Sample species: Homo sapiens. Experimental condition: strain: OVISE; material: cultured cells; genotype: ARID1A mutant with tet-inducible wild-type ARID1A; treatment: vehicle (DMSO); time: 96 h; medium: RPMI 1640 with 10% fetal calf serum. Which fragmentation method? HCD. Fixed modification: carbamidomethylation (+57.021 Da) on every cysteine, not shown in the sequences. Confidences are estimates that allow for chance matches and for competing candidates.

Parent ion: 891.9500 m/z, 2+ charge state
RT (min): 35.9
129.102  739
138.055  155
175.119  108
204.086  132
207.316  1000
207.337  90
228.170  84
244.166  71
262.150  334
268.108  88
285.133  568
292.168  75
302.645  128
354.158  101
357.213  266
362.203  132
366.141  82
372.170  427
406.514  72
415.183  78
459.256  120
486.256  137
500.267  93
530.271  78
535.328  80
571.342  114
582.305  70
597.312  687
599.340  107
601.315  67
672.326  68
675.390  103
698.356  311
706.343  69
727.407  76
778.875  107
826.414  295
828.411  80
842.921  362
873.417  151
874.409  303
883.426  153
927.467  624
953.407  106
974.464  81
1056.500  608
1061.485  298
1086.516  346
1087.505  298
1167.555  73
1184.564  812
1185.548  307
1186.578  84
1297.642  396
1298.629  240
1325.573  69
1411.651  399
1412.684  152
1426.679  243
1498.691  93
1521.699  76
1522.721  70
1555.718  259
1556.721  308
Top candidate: VKEEIQETQTPTHSR, 0.98
Modifications: none; Elemental formula: C74H123N23O28; Calculated monoisotopic mass: 1781.8908 Da; Error: -3.0 ppm; Matched intensity: 44%; From protein: MKI67 FHA domain-interacting nucleolar phosphoprotein (NIFK, Q9BYG3); Residues: 270-284; Taxon: Homo sapiens
Explained peaks: 1184.564 = y10 | 597.312 = y5 | 927.467 = y8 | 1056.500 = y9 | 1297.642 = y11 | 262.150 = y2 | 698.356 = y6 | 1556.721 = y13 iso1 | 826.414 = y7 | 357.213 = b3 | 1555.718 = y13 | 1426.679 = y12 | 883.426 = prec-NH3²⁺ | 486.256 = b4 | 571.342 = a5 | 175.119 = y1 | 599.340 = b5 | 500.267 = y4 | 228.170 = b2 | 1186.578 = b10 | 727.407 = b6 | 1167.555 = y10-NH3 | 582.305 = b5-NH3